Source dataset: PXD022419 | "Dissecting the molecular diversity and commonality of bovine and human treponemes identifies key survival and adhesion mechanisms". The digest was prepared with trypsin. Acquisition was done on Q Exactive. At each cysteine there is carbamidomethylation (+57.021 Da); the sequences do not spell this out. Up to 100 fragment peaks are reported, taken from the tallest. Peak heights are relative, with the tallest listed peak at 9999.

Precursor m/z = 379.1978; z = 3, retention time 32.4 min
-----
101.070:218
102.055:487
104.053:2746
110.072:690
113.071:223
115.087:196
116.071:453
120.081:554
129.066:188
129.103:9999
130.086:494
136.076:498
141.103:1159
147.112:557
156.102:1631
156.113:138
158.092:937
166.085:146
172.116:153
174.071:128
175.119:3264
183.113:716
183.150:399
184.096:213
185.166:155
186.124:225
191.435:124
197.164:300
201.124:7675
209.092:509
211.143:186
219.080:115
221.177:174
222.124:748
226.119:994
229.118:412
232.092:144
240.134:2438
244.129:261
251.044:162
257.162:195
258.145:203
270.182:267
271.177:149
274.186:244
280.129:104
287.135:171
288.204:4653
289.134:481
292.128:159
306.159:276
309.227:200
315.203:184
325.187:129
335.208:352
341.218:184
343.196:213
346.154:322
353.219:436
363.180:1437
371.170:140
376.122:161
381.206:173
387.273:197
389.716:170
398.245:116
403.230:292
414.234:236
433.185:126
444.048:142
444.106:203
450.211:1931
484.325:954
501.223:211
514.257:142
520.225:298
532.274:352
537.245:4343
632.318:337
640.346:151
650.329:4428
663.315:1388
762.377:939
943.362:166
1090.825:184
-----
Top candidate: DIEKLSSGMR (confidence 0.99)
Mods: none | Elemental formula: C46H82N14O17S | Monoisotopic mass: 1134.5703 Da | Bonds covered: 8 of 9 | Neutral mass: 1134.572 Da | Order not fixed by the main ion series: D1-I2
Assigned peaks: 175.119 y1 +R, 306.159 y2 +M, 363.180 y3 +G, 450.211 y4 +S, 537.245 y5 +S, 650.329 y6 +L, 389.716 y7++ +K, 229.118 b2 +DI, 158.092 y1-NH3, 289.134 y2-NH3, 346.154 y3-NH3, 433.185 y4-NH3, 632.318 y6-H2O, 381.206 y7-NH3++, 201.124 a2, 232.092 int(SSG), 240.134 int(EK-H2O), 258.145 int(EK), 102.055 E immonium, 104.053 M immonium